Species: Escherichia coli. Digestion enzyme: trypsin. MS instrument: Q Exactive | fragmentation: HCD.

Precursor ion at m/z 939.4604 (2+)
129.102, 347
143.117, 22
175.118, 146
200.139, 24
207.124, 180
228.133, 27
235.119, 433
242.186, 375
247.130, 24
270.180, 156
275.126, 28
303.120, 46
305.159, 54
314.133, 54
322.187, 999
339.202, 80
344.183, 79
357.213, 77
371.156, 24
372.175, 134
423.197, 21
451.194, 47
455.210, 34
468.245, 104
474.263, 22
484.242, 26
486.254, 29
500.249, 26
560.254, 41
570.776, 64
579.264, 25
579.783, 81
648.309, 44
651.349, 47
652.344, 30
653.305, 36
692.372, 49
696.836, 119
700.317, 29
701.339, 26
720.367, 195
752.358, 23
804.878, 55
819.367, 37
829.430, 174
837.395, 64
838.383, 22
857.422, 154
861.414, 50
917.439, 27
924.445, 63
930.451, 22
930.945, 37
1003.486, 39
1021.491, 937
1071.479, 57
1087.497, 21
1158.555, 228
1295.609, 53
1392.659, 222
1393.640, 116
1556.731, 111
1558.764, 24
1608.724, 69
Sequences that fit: {"[+57.0215]-VLSEPHHPSGELTDFR": "strong, 90%"}
Modified residues: carbamidomethylation on the N-terminus; Monoisotopic mass: 1876.9068 Da; Error: -0.3 ppm; Matched intensity: 89%; Organism: Escherichia coli
What each peak is:
* 129.102 = a1
* 175.118 = y1
* 207.124 = internal-PH-CO
* 235.119 = internal-PH
* 242.186 = a2
* 247.130 = internal-HH-CO
* 270.180 = b2
* 275.126 = internal-HH
* 305.159 = y2-NH3
* 314.133 = internal-SEP
* 322.187 = y2
* 339.202 = b3-H2O
* 344.183 = internal-ELT
* 357.213 = b3
* 371.156 = internal-PSGE
* 372.175 = internal-PHH
* 451.194 = internal-SEPH
* 468.245 = b4-H2O
* 484.242 = internal-PSGEL
* 486.254 = b4
* 570.776 = y10-H2O(2+)
* 579.783 = y10(2+)
* 648.309 = y11(2+)
* 651.349 = y5
* 692.372 = a6
* 696.836 = y12(2+)
* 720.367 = b6
* 752.358 = y13-H2O(2+)
* 804.878 = y14(2+)
* 829.430 = a7
* 857.422 = b7
* 861.414 = y15(2+)
* 924.445 = y8
* 930.451 = precursor-H2O(2+)
* 930.945 = precursor-NH3(2+)
* 1003.486 = y9-H2O
* 1021.491 = y9
* 1158.555 = y10
* 1295.609 = y11
* 1392.659 = y12
* 1556.731 = b14
* 1608.724 = y14